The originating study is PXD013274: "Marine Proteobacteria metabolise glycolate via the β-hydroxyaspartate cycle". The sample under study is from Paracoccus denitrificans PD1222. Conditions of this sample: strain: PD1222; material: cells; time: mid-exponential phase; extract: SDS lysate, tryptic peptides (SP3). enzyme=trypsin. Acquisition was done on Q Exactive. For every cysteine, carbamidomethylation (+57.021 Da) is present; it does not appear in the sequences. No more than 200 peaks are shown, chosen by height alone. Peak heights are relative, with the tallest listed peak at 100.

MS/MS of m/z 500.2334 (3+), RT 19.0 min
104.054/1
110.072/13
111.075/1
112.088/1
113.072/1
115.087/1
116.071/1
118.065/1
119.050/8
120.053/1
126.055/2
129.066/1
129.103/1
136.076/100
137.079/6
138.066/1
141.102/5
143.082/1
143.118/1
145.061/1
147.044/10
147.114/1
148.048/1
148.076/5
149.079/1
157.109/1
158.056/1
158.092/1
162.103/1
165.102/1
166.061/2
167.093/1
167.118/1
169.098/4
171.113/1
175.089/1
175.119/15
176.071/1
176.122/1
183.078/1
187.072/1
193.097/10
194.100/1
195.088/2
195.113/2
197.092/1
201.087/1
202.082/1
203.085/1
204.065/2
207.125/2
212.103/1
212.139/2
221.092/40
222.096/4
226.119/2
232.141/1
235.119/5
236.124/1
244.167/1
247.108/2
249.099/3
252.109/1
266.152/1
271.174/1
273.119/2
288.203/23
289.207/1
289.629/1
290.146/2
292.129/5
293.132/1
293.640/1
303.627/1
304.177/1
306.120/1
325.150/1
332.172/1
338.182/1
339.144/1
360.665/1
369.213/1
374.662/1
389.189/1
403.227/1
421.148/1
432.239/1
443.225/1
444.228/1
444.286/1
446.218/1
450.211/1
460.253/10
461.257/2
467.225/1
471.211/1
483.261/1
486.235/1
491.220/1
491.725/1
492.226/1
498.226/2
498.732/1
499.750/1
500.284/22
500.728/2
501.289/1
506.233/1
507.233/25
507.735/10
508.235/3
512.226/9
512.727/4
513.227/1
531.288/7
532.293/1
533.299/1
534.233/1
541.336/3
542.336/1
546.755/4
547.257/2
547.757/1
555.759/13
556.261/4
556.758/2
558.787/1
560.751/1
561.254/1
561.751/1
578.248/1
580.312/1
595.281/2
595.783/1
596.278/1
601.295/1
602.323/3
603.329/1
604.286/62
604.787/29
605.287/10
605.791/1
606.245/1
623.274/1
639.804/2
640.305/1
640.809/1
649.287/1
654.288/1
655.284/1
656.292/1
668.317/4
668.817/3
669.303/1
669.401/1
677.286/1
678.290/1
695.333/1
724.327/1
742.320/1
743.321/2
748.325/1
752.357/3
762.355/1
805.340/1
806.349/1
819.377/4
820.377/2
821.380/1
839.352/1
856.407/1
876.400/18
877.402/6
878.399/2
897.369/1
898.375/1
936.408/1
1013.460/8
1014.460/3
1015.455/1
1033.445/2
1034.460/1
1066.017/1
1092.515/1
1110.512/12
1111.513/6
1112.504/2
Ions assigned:
* 175.12 = y1
* 290.15 = y2
* 403.23 = y3
* 460.25 = y4
* 531.29 = y5
* 266.15 = y5^2+
* 602.32 = y6
* 762.36 = y7
* 819.38 = y8
* 876.40 = y9
* 1013.46 = y10
* 507.23 = y10^2+
* 1110.51 = y11
* 555.76 = y11^2+
* 604.29 = y12^2+
* 639.80 = y13^2+
* 668.32 = y14^2+
* 221.09 = b2
* 292.13 = b3
* 486.24 = b5
* 897.37 = b9
* 157.11 = y1-18
* 158.09 = y1-17
* 273.12 = y2-17
* 443.23 = y4-17
* 498.23 = y10-18^2+
* 546.76 = y11-18^2+
* 595.28 = y12-18^2+
* 193.10 = a2
* 115.09 = internal-AA-28
* 129.07 = internal-GA
* 141.10 = internal-AP-28
* 143.08 = internal-AA
* 143.12 = internal-GI-28
* 167.09 = internal-HG-28
* 167.12 = internal-PP-28
* 169.10 = internal-AP
* 171.11 = internal-GI
* 195.09 = internal-HG
* 195.11 = internal-PP
* 207.13 = internal-PH-28
* 226.12 = internal-GAP
* 235.12 = internal-PH
* 252.11 = internal-HGG
* 332.17 = internal-PPH
* 446.22 = internal-PPHGG
* 606.25 = internal-PPHGGC
* 110.07 = H immonium
* 112.09 = R-17 immonium
* 136.08 = Y immonium
* 111.08 = H immonium 13C
* 137.08 = Y immonium 13C
* 176.12 = y1 13C
* 194.10 = a2 13C
* 222.10 = b2 13C
* 236.12 = internal-PH 13C
* 293.13 = b3 13C
* 444.23 = y4-17 13C
* 461.26 = y4 13C
* 498.73 = y10-18^2+ 13C
* 507.74 = y10^2+ 13C
* 508.24 = y10^2+ 13C2
* 532.29 = y5 13C
* 533.30 = y5 13C2
* 547.26 = y11-18^2+ 13C
* 547.76 = y11-18^2+ 13C2
* 556.26 = y11^2+ 13C
* 556.76 = y11^2+ 13C2
* 595.78 = y12-18^2+ 13C
* 603.33 = y6 13C
* 604.79 = y12^2+ 13C
* 605.29 = y12^2+ 13C2
* 605.79 = y12^2+ 13C3
* 640.31 = y13^2+ 13C
* 640.81 = y13^2+ 13C2
* 668.82 = y14^2+ 13C
* 820.38 = y8 13C
* 821.38 = y8 13C2
* 877.40 = y9 13C
* 878.40 = y9 13C2
* 898.38 = b9 13C
* 1014.46 = y10 13C
* 1015.46 = y10 13C2
* 1111.51 = y11 13C
Top hit: YGAPPHGGCAAGIDR (firm)
PTMs: only the fixed ones
Precursor error: +0.0 ppm
Matched intensity: 77%
Bond coverage: 14 of 14
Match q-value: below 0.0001
Source protein: Aspartate--tRNA(Asp/Asn) ligase (aspS, A1B431)
Protein positions: 527-541
Observed mass: 1497.678 Da
Residues the ladder does not order: none